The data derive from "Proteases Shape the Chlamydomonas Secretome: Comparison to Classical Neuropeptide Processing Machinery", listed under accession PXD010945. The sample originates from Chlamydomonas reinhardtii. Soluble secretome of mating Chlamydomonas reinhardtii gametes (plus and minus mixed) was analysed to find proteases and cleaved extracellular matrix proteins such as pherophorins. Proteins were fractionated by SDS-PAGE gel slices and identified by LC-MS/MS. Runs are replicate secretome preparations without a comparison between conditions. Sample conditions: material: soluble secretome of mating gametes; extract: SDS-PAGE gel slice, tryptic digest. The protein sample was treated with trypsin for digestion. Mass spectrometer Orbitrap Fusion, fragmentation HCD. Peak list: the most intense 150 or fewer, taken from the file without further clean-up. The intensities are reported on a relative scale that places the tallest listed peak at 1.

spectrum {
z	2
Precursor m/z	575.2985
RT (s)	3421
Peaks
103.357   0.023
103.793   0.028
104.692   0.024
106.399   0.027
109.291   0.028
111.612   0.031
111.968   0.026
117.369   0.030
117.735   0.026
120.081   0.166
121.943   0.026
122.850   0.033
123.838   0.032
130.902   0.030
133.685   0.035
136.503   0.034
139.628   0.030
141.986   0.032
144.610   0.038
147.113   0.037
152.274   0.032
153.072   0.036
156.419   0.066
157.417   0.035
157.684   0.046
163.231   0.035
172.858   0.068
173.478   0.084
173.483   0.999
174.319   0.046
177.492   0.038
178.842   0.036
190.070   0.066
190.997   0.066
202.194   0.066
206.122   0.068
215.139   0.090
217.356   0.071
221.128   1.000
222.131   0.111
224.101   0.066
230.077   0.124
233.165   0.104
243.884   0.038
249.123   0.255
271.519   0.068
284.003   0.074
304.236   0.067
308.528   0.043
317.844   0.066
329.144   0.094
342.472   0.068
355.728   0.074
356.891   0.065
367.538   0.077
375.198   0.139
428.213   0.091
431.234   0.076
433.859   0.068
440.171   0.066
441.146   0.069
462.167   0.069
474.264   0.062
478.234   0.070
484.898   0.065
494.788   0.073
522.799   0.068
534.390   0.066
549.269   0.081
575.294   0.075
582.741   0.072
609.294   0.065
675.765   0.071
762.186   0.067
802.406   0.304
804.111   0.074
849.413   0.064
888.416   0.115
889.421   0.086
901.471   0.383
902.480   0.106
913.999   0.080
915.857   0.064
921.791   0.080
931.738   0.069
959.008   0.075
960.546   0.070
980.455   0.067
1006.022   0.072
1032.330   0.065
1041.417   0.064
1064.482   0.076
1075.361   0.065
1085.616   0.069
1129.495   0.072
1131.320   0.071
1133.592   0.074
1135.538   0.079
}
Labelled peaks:
147.113 y1 +K
375.198 y3 +NN
474.264 y4 +V
802.406 y7 +DNV
901.471 y8 +V
249.123 b2 +TF
221.128 a2
575.294 precursor²⁺
329.144 int(VDN)
428.213 int(VDNV)
120.081 imm(F)
222.131 a2 iso1
902.480 y8 iso1
Leading candidate: TFVDNVVNNK
Conf.: 99%
Modifications: none
Calculated monoisotopic mass: 1148.5826 Da
Precursor mass error: -0.1 ppm
Matched intensity: 32%
Bonds covered: 5 of 9
Measured neutral mass: 1148.582 Da
Stretches of unproven order: T1-F2, D4-V6